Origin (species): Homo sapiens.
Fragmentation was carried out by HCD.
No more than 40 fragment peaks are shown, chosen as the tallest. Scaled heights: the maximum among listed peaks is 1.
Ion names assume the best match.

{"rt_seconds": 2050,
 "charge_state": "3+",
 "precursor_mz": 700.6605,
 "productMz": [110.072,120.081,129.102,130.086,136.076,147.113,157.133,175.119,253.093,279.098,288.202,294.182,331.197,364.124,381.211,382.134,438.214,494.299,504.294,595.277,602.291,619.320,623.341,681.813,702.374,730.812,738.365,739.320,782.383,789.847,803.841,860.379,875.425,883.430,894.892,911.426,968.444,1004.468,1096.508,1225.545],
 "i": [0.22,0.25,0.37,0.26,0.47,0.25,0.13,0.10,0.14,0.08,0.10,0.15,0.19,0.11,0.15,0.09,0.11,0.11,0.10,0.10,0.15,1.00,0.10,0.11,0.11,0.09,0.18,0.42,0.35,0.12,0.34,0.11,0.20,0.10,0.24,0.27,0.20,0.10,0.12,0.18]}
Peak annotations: Imm-H 110.072; Imm-F 120.081; y1-H2O 129.102; y1-NH3 130.086; Imm-Y 136.076; y1 147.113; int. HD 253.093; int. YD 279.098; y2 294.182; int. EHD-H2O 364.124; y3 381.211; int. EHD 382.134; y7++ 438.214; y4 494.299; b4 504.294; y10++ 595.277; b5-NH3 602.291; b5 619.320; y5 623.341; b11++ 681.813; b12-NH3++ 730.812; y6 738.365; b12++ 739.320; b6 782.383; y13-H2O++ 789.847; b13++ 803.841; b14++ 860.379; y7 875.425; a7 883.430; b15-H2O++ 894.892; b7 911.426; b8 968.444; y8 1004.468; b9 1096.508; b10 1225.545
Sequence: RALYDYEGQEHDELSFK
Estimated probability: 99%
Other possibilities: none close
PTMs: none
Monoisotopic mass: 2098.9596 Da
Matched intensity: 92%
Taxon: Homo sapiens
Observed mass: 2098.960 Da
Order taken from the database: R1-Y4